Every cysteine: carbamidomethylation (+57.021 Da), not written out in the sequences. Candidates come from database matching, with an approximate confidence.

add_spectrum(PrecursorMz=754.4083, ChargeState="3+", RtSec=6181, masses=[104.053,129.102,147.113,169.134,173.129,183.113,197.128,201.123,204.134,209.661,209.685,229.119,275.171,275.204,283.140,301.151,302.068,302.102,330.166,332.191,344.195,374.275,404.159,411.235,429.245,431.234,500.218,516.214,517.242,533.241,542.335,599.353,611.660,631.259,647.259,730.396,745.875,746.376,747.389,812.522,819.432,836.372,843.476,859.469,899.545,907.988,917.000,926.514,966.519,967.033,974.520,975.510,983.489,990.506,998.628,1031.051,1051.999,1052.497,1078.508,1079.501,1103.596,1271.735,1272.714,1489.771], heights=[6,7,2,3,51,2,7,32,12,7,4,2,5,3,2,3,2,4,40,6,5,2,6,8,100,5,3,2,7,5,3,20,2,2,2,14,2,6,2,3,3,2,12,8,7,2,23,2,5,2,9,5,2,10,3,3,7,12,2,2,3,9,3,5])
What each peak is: [(147.113, "y1 +K"), (275.204, "y2 +K"), (374.275, "y3 +V"), (812.522, "y7"), (899.545, "y8 +S"), (998.628, "y9 +V"), (1271.735, "y12 +GTD"), (1489.771, "y14 +SM"), (917.000, "y17^2 +PVF"), (966.519, "y18^2 +V"), (1031.051, "y19^2 +E"), (201.123, "b2 +SI"), (330.166, "b3 +E"), (859.469, "b8"), (990.506, "b9 +M"), (129.102, "y1-18"), (907.988, "y17-18^2"), (183.113, "b2-18"), (173.129, "a2"), (169.134, "VP-28 internal"), (197.128, "VP internal"), (229.119, "EV internal"), (344.195, "PVF internal"), (104.053, "immonium M")]
Top candidate: SIEVPVFSMGTDVSPVEIVKK (very strong, 99%)
Chemical formula: C102H169N23O32S
Share of listed intensity explained: 45%
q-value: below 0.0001

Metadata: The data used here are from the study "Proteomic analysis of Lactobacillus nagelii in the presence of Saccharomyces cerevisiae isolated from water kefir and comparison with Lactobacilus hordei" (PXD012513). Label-free proteomics of water kefir lactic acid bacteria (Lactobacillus nagelii and Lactobacillus hordei) grown alone or in co-culture with Saccharomyces cerevisiae, to predict metabolic exchange between bacteria and yeast. Cultures were grown in water kefir medium for 10 h in triplicate; this dataset holds a single-culture L. hordei run. Experimental condition: organism: Liquorilactobacillus hordei; strain: TMW 1.1822; material: whole culture cells; treatment: none (single culture); time: 10 hour; medium: water kefir medium. The peptides result from digestion with trypsin. Peptides were fragmented with HCD and the spectra were recorded on Q Exactive HF.